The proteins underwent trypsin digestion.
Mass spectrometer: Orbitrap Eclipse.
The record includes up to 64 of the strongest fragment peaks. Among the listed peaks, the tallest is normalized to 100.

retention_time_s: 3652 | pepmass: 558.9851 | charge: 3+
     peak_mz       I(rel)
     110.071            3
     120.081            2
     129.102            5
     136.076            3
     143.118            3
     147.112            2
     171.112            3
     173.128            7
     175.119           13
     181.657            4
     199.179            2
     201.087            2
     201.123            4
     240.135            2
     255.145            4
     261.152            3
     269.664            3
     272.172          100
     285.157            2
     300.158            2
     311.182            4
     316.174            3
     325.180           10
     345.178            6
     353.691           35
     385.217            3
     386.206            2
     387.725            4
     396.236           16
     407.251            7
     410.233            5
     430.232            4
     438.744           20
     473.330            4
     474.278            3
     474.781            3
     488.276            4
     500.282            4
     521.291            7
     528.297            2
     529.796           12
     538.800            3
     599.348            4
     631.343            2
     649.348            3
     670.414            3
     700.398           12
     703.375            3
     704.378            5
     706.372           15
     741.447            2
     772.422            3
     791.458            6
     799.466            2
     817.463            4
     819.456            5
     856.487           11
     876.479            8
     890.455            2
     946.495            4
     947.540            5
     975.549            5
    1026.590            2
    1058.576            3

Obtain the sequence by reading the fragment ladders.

In neutral form, the 3+ precursor at m/z 558.9851 has a mass of 1673.933 Da.

y ladder, read from the C-terminal end, beginning with water plus a proton (19.018):
y1 175.119: +156.101 = R
y2 272.172: +97.053 = P
y4 500.282: +228.110 = a mass that would fit D + L/I, or E + V, or M + P
y5 599.348: +99.066 = V
y6 700.398: +101.050 = T
y7 799.466: +99.068 = V
y8 856.487: +57.021 = G
y10 1026.590: +170.103 = a mass that would fit A + V, or G + L/I
Step from the last y ion to MH+: 648.35 = a stretch of undetermined residues

b ions: N-terminus first, starting mass one proton (1.007):
b 407.251: +406.244 = a stretch of undetermined residues
b 521.291: +114.040 = N
b 649.348: +128.057 = Q
b 706.372: +57.024 = G
b 819.456: +113.084 = L/I
b 876.479: +57.023 = G
b 975.549: +99.070 = V

Result: {406.244}NQGLGVTV{228.110}PR, incomplete where a mass is shown. I and L are not distinguished.

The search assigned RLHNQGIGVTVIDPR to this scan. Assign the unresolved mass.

- RLH: calculated 406.244, observed 406.244
- ID: calculated 228.111, observed 228.110
Calculated mass 1673.933 Da; observed 1673.933 Da.

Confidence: confident
Fragment ions:
| m/z | ion |
|---|---|
| 110.07 | imm(H) |
| 143.12 | internal-GI-CO |
| 171.11 | internal-GI |
| 173.13 | internal-VT-CO |
| 175.12 | y1 |
| 201.12 | internal-VT |
| 255.15 | y2-NH3 |
| 261.15 | b4(2+) |
| 272.17 | y2 |
| 316.17 | b5-H2O(2+) |
| 325.18 | b5(2+) |
| 345.18 | b6-NH3(2+) |
| 353.69 | b6(2+) |
| 407.25 | b3 |
| 410.23 | b7(2+) |
| 430.23 | b8-NH3(2+) |
| 438.74 | b8(2+) |
| 488.28 | b9(2+) |
| 500.28 | y4 |
| 521.29 | b4 |
| 529.80 | b10-H2O(2+) |
| 538.80 | b10(2+) |
| 599.35 | y5 |
| 631.34 | b5-H2O |
| 649.35 | b5 |
| 700.40 | y6 |
| 703.38 | y13(2+) |
| 706.37 | b6 |
| 791.46 | a7 |
| 799.47 | y7 |
| 819.46 | b7 |
| 856.49 | y8 |
| 876.48 | b8 |
| 975.55 | b9 |
| 1026.59 | y10 |
| 1058.58 | b10-H2O |